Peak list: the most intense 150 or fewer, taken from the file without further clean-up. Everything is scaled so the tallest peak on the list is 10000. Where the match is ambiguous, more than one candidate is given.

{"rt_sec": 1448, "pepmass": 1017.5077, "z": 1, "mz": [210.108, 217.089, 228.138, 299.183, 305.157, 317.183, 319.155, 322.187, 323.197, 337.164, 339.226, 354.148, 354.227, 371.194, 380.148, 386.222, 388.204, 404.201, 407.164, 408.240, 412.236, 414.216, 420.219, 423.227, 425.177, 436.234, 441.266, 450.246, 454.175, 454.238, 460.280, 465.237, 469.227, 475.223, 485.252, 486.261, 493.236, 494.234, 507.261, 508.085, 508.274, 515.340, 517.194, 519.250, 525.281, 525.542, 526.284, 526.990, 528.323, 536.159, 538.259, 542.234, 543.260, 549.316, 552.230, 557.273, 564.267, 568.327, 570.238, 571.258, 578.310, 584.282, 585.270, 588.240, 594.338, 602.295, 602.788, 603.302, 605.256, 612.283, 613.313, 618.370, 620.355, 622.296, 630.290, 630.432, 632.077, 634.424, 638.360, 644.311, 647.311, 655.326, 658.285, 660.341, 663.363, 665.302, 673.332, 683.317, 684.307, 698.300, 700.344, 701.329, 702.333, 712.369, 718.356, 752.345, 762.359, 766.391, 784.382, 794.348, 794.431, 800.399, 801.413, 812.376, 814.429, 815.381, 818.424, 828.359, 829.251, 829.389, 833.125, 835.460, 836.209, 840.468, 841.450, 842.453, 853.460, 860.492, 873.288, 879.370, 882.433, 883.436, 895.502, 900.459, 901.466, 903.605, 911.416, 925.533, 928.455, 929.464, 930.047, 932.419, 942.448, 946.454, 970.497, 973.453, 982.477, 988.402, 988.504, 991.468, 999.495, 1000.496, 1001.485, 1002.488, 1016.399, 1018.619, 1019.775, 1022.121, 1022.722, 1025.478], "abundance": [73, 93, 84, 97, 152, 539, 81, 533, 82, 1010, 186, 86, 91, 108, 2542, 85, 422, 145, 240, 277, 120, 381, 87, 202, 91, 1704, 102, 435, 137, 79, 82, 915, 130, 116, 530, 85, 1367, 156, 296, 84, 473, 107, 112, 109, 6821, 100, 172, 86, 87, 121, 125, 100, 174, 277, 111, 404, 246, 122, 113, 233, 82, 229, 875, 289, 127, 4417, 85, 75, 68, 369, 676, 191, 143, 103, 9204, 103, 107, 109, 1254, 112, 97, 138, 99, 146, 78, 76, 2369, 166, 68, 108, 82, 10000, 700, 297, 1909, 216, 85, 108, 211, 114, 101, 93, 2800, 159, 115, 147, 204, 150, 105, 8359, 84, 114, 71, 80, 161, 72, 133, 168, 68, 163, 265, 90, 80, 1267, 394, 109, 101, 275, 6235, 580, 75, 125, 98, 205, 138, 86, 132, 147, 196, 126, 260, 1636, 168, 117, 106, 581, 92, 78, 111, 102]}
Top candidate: SEYIHAQVA (0.99)
Chemical formula: C45H68N12O15; Mass error: +7.6 ppm; Matched intensity: 73%; Bonds covered: 6 of 8; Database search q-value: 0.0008; Measured neutral mass: 1016.500 Da; Residues whose order the peaks leave open: S1-Y3
Assigned peaks: {"701.329": "b6", "630.290": "b5", "829.389": "b7", "525.281": "y5", "928.455": "b8", "602.295": "a5", "380.148": "b3", "673.332": "a6", "436.234": "internal-HAQV", "493.236": "b4", "900.459": "a8", "638.360": "y6", "337.164": "internal-HAQ", "465.237": "a4", "702.333": "b6+i", "929.464": "b8+i", "317.183": "y3", "322.187": "internal-IHA", "485.252": "internal-YIHA", "450.246": "internal-IHAQ", "901.466": "a8+i", "414.216": "internal-YIH", "612.283": "b5-18", "999.495": "p-18", "543.260": "internal-EYIH", "526.284": "y5+i", "683.317": "b6-18", "494.234": "b4+i", "475.223": "b4-18", "371.194": "y4-17", "911.416": "b8-17", "486.261": "internal-YIHA+i", "228.138": "internal-QV", "603.302": "a5+i"}

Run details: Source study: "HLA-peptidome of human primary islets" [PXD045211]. Derived from Homo sapiens. Was there a digestion step? No, the peptides were measured without protease treatment. Acquisition instrument: timsTOF SCP.